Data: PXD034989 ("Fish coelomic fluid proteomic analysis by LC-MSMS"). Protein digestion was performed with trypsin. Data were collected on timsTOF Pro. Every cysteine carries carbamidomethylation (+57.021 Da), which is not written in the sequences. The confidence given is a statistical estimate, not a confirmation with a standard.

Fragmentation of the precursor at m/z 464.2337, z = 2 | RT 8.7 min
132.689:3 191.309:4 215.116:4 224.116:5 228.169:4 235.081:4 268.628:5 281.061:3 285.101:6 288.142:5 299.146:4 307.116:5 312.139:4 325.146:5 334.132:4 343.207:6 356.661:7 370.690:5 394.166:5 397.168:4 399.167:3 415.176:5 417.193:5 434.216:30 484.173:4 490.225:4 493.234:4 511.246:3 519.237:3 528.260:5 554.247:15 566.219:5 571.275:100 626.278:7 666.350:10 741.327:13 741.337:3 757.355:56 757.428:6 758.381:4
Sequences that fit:
#1 AVWHCVR: fairly high, 90%
Mods: only the fixed ones
Calculated monoisotopic mass: 926.4545 Da
Explained intensity: 57%
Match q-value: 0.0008
Order taken from the database: A1-V2, C5-R7
Assigned peaks:
m/z 397.168: HCV internal
m/z 417.193: y3-NH3
m/z 434.216: y3
m/z 484.173: WHC internal
m/z 554.247: y4-NH3
m/z 571.275: y4
m/z 757.355: y5